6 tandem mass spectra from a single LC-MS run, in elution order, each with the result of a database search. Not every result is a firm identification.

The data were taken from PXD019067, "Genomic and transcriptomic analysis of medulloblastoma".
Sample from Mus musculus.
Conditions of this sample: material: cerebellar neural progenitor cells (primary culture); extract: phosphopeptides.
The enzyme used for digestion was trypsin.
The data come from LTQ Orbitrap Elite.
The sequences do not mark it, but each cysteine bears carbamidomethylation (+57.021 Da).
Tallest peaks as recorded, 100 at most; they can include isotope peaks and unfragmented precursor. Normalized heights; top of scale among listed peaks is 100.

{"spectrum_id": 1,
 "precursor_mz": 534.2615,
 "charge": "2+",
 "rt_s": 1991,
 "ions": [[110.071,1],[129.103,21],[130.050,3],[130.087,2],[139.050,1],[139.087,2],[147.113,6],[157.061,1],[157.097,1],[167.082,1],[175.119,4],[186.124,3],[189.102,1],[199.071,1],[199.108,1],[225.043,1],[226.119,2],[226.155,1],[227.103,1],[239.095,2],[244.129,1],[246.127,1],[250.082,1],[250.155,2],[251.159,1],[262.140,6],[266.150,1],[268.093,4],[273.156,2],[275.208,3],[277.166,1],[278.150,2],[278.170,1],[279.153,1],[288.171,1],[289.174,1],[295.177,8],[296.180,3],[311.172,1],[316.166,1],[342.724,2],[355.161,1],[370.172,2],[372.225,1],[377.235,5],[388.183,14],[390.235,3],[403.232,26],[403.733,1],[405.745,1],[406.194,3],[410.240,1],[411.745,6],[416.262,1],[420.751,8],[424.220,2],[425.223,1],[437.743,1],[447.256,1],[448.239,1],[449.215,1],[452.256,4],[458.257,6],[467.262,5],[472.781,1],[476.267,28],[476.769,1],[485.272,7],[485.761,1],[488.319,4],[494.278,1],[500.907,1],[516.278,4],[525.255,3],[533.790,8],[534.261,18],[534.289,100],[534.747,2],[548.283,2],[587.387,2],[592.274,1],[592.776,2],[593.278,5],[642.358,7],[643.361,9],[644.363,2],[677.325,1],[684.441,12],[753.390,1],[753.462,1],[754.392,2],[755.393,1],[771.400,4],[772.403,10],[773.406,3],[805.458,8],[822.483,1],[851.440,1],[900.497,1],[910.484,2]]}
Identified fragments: [(147.113, "y1"), (275.208, "y2"), (488.319, "y4"), (587.387, "y5"), (684.441, "y6"), (342.724, "y6^2+"), (851.440, "y7"), (130.050, "b1"), (129.103, "y1-H2O"), (130.087, "y1-NH3"), (753.462, "y7-H3PO4"), (377.235, "y7-H3PO4^2+"), (420.751, "y8-H3PO4^2+"), (199.071, "b2-H2O"), (485.272, "prec-H3PO4^2+"), (525.255, "prec-H2O^2+"), (534.261, "prec^2+")]
Proposed sequence: [Acetyl]-SSS[Phospho]PVNVKK, probability 0.99
Backbone bonds with an ion: 7 of 8 | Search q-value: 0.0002 | Order taken from the database: N6-V7

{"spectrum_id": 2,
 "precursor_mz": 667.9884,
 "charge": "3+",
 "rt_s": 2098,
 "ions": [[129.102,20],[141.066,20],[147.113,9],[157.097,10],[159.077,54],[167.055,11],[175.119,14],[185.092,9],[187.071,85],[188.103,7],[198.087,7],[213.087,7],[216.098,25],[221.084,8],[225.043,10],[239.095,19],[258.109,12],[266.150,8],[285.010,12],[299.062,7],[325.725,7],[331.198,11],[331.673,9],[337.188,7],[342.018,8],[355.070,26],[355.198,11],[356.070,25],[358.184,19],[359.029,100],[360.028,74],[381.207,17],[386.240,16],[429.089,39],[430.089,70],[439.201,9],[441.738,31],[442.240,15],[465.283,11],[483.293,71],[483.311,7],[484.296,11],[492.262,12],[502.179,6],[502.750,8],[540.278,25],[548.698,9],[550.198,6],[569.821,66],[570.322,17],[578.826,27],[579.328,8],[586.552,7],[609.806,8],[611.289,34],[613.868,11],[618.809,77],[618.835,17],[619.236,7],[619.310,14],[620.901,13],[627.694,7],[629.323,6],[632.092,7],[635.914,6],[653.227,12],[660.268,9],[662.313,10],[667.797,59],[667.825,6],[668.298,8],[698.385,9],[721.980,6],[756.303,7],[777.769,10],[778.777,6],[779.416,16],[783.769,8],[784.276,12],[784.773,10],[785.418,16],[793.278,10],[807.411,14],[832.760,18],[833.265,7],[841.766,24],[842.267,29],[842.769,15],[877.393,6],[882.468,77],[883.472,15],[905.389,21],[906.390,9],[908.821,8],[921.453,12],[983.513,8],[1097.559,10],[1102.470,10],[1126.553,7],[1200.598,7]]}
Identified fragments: [(147.113, "y1"), (386.240, "y4"), (483.293, "y5"), (698.385, "y7"), (785.418, "y8"), (882.468, "y9"), (441.738, "y9^2+"), (983.513, "y10"), (492.262, "y10^2+"), (1097.559, "y11"), (358.184, "b3"), (905.389, "b8"), (129.102, "y1-H2O"), (540.278, "y11-H2O^2+"), (611.289, "b6-H3PO4"), (807.411, "b8-H3PO4"), (921.453, "b9-H3PO4"), (1102.470, "b10-H2O"), (877.393, "a8"), (662.313, "prec-NH3^3+"), (266.150, "int. PPA"), (337.188, "int. PPAA"), (442.240, "y9^2+ iso1"), (484.296, "y5 iso1"), (883.472, "y9 iso1"), (906.390, "b8 iso1")]
Proposed sequence: NSRPSS[Phospho]PVNTPSSQPPAAK, probability 0.75 or NSRPS[Phospho]SPVNTPSSQPPAAK, probability 0.25
Too few site-determining ions to place the modification firmly.

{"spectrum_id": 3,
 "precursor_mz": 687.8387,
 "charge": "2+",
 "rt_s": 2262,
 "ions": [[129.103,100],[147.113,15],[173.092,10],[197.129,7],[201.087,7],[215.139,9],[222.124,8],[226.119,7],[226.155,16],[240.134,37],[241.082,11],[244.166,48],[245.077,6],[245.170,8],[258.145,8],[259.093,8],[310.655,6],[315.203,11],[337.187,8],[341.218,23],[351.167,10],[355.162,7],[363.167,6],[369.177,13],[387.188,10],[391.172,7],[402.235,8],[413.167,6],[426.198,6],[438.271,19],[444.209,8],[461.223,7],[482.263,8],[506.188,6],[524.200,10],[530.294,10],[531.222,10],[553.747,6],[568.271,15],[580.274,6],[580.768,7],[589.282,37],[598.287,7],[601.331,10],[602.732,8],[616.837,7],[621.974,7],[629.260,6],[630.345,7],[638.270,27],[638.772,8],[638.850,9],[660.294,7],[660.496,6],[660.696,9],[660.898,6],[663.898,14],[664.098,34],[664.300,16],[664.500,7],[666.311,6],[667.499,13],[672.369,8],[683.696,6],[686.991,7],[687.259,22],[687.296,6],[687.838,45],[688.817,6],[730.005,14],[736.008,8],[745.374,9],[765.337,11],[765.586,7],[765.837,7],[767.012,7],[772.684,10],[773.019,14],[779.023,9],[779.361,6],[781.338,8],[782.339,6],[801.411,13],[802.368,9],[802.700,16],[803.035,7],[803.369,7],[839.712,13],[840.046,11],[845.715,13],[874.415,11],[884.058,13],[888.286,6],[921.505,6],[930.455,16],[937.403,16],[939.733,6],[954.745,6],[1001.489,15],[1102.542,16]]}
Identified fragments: [(147.113, "y1"), (244.166, "y2"), (341.218, "y3"), (438.271, "y4"), (921.505, "y9"), (937.403, "b9"), (129.103, "y1-H2O"), (226.155, "y2-H2O"), (638.850, "prec-H3PO4^2+"), (687.838, "prec^2+"), (245.170, "y2 iso1")]
Proposed sequence: KGTS[Phospho]PGSELPPPK, probability 0.60 or KGT[Phospho]SPGSELPPPK, probability 0.30 or GDVTAEEAAGASPAK as its M+1 isotope, probability 0.05

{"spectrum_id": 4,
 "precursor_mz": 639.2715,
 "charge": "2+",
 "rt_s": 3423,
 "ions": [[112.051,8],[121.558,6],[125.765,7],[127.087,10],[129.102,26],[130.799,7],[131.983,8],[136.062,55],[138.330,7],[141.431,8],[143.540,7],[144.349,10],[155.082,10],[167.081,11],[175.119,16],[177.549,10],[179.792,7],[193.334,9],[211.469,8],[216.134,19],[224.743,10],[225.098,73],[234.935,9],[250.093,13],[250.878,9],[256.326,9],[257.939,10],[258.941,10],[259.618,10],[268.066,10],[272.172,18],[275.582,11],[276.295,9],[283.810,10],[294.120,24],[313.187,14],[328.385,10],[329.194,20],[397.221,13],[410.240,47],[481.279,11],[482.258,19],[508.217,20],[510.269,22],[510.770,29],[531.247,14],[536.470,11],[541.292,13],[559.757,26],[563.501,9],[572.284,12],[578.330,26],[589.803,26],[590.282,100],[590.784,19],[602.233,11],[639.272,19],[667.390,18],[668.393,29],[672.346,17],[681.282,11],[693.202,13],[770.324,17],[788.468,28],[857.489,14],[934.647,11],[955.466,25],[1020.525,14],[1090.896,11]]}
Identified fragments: [(508.217, "y4"), (225.098, "b2"), (602.233, "b5"), (770.324, "b7"), (129.102, "y1-H2O"), (216.134, "y2-H3PO4"), (313.187, "y3-H3PO4"), (410.240, "y4-H3PO4"), (481.279, "y5-H3PO4"), (578.330, "y6-H3PO4"), (788.468, "y8-H3PO4"), (955.466, "y9-H3PO4"), (294.120, "b3-H3PO4"), (681.282, "b6-H2O"), (672.346, "b7-H3PO4"), (590.282, "prec-H3PO4^2+"), (639.272, "prec^2+"), (590.784, "prec-H3PO4^2+ iso1")]
Proposed sequence: SHS[Phospho]PLPAPPS[Phospho]K, probability 0.99
Backbone bonds with an ion: 3 of 10 | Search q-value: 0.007 | Order taken from the database: S1-H2, S3-L5, P6-A7, P8-K11

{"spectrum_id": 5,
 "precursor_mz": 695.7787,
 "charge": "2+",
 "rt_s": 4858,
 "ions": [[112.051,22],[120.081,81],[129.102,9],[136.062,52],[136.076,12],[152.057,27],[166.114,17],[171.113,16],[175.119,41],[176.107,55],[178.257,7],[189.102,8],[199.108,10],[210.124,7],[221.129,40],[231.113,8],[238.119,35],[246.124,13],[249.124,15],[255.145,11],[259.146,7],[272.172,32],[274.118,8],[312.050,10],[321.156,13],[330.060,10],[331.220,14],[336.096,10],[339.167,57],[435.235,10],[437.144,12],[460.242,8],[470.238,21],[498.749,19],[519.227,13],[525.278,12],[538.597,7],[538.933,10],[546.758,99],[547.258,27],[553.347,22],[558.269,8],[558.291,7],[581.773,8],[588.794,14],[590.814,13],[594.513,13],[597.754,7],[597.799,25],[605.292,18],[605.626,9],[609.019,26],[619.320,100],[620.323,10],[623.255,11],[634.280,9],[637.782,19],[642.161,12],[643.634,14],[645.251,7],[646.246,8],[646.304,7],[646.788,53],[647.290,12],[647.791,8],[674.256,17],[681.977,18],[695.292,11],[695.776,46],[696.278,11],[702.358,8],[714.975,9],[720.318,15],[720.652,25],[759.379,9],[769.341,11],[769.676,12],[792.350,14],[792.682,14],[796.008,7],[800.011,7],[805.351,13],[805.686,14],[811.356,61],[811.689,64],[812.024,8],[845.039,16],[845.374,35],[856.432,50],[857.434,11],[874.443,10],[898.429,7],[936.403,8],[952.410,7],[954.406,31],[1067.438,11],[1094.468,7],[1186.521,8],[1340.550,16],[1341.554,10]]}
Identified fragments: [(175.119, "y1"), (272.172, "y2"), (435.235, "y3"), (619.320, "y5"), (954.406, "y8"), (645.251, "y11^2+"), (199.108, "b2"), (437.144, "b4"), (255.145, "y2-NH3"), (702.358, "y6-H3PO4"), (759.379, "y7-H3PO4"), (856.432, "y8-H3PO4"), (936.403, "y8-H2O"), (519.227, "y9-H3PO4^2+"), (1094.468, "y10-H3PO4"), (238.119, "b3-H2O"), (339.167, "b4-H3PO4"), (674.256, "b7-H3PO4"), (171.113, "a2"), (646.788, "prec-H3PO4^2+"), (695.776, "prec^2+"), (336.096, "int. PGT[Phospho]"), (136.076, "immonium Y"), (620.323, "y5 iso1"), (647.290, "prec-H3PO4^2+ iso1"), (647.791, "prec-H3PO4^2+ iso2"), (696.278, "prec^2+ iso1"), (857.434, "y8-H3PO4 iso1")]
Proposed sequence: TPGT[Phospho]PGT[Phospho]PSYPR, probability 0.98
Backbone bonds with an ion: 7 of 11 | Order taken from the database: G3-T4, P5-T7, P8-S9

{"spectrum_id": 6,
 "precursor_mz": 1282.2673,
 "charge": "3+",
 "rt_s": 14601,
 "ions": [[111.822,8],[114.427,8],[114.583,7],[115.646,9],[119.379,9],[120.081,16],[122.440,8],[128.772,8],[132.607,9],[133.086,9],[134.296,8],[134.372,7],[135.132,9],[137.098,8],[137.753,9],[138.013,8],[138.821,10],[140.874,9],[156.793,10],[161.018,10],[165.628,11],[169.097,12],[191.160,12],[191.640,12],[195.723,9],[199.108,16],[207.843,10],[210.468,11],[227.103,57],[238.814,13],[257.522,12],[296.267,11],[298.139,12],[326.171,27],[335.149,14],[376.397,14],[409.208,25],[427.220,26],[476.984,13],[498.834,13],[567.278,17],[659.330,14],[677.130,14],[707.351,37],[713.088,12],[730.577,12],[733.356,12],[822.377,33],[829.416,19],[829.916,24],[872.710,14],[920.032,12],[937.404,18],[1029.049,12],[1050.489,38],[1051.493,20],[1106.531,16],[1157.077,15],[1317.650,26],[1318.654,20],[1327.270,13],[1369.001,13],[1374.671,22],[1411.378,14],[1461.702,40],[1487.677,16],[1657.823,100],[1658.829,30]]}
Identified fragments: [(335.149, "y2"), (707.351, "y6"), (822.377, "y7"), (937.404, "y8"), (1050.489, "y9"), (1317.650, "y12"), (659.330, "y12^2+"), (1374.671, "y13"), (1461.702, "y14"), (1657.823, "y16"), (829.416, "y16^2+"), (1157.077, "y23^2+"), (298.139, "int. APE"), (326.171, "int. PEV"), (427.220, "int. PEVT"), (829.916, "y16^2+ iso1"), (1051.493, "y9 iso1"), (1318.654, "y12 iso1"), (1658.829, "y16 iso1")]
Proposed sequence: LAS[Phospho]PSGS[Phospho]TSSGLEVVAPEVTSAPVSGPGILDDSATICR, probability 0.10 or LAS[Phospho]PSGSTS[Phospho]SGLEVVAPEVTSAPVSGPGILDDSATICR, probability 0.10 or LAS[Phospho]PS[Phospho]GSTSSGLEVVAPEVTSAPVSGPGILDDSATICR, probability 0.10 or LAS[Phospho]PSGSTSS[Phospho]GLEVVAPEVTSAPVSGPGILDDSATICR, probability 0.10
Too few site-determining ions to place the modification firmly.